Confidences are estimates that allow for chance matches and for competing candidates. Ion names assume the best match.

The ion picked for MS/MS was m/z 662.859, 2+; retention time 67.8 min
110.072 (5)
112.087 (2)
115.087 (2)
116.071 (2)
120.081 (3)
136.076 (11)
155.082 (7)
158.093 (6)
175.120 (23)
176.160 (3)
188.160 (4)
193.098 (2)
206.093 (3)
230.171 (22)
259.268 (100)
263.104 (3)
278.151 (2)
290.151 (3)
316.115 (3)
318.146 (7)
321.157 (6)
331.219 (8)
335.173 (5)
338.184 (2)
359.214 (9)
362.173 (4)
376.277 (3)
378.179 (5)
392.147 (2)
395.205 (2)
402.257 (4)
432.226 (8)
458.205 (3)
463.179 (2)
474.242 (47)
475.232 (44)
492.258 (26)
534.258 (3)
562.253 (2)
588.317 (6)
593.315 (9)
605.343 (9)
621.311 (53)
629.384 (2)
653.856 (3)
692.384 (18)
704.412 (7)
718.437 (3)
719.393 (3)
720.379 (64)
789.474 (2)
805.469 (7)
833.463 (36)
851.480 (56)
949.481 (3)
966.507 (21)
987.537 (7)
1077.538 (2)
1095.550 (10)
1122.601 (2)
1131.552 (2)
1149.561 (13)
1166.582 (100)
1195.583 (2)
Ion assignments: 175.120 (y1 +R); 338.184 (y2 +Y); 395.205 (y3 +G); 492.258 (y4 +P); 605.343 (y5 +L); 704.412 (y6 +V); 851.480 (y7 +F); 966.507 (y8 +D); 359.214 (b1 +[+229.1629]-E); 474.242 (b2 +D); 621.311 (b3 +F); 720.379 (b4 +V); 833.463 (b5 +L); 987.537 (b7 +PG); 158.093 (y1-NH3); 321.157 (y2-NH3); 378.179 (y3-NH3); 475.232 (y4-NH3); 588.317 (y5-NH3); 949.481 (y8-NH3); 331.219 (a1); 593.315 (a3); 692.384 (a4); 805.469 (a5); 653.856 (parent-H2O^2+); 155.082 (internal PG); 263.104 (internal DF); 318.146 (internal PGY); 362.173 (internal DFV); 112.087 (immonium R-NH3); 120.081 (immonium F); 136.076 (immonium Y); 230.171 (cleaved tag)
Best match: [+229.1629]-EDFVLPGYR (0.99)
Mods: a TMT 6/10/11-plex tag on the N-terminus | Monoisotopic mass: 1323.7026 Da | From protein: Pyruvate dehydrogenase E1 component subunit alpha (pdhA, P21881) | Protein positions: 98-106 | Taxon: Bacillus subtilis | Precursor neutral mass: 1323.703 Da | Residues whose order the peaks leave open: none

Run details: The sample was prepared from Bacillus subtilis PY79. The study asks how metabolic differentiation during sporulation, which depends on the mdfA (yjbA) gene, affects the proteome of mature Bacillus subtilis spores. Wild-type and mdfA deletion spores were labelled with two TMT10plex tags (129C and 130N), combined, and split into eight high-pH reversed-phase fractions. Conditions of this sample: strain: PY79; material: mature spores; extract: high pH reversed-phase peptide fraction; fraction: 3. Digestion protease: trypsin. Tandem mass spectra were obtained on Orbitrap Fusion.